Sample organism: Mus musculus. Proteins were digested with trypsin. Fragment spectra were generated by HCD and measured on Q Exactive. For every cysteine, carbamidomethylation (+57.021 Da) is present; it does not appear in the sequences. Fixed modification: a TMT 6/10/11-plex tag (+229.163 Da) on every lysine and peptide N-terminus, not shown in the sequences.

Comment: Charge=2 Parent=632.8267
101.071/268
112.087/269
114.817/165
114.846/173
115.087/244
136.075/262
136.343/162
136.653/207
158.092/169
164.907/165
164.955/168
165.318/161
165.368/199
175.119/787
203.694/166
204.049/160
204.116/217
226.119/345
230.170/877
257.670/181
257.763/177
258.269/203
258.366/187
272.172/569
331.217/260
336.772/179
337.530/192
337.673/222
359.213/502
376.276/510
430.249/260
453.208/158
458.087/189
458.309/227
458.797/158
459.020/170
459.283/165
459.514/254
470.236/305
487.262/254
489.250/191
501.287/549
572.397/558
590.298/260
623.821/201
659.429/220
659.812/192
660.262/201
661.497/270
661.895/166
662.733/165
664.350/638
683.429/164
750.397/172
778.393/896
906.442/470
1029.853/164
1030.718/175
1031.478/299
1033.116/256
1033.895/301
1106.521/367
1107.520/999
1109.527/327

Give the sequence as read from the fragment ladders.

Given a precursor m/z of 632.8267 and a charge of 2+, the neutral mass equals 1263.639 Da.

y ladder as read from the C-terminus, with water plus a proton (19.018) as the base:
y1 175.119: +156.101 = R
y? 487.262: +312.143 = a gap, not read here
y? 906.442: +419.180 = a gap, not read here
Final y -> MH+: 358.20 = E with the terminal +229.16

The b-ion series, read from the N-terminus, with a start of 1.007 (one proton):
b1 359.213: +358.206 = E with the terminal +229.16
b2 430.249: +71.036 = A
b3 501.287: +71.038 = A
b4 664.350: +163.063 = Y
b5 778.393: +114.043 = N

These steps get as far as EAAYN<gap 312.143>R, leaving the gaps open.

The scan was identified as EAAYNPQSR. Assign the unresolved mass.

- PQS: calculated 312.143, observed 312.143
The peptide's calculated mass is 1263.641 Da.

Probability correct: 98%
Interpreted peaks: 101.071 [imm Q] | 112.087 [imm R-NH3] | 136.075 [imm Y] | 158.092 [y1-NH3] | 175.119 [y1] | 230.170 [intact tag] | 331.217 [a1] | 359.213 [b1] | 430.249 [b2] | 470.236 [y4-NH3] | 487.262 [y4] | 501.287 [b3] | 623.821 [precursor-H2O++] | 664.350 [b4] | 750.397 [a5] | 778.393 [b5] | 906.442 [y8]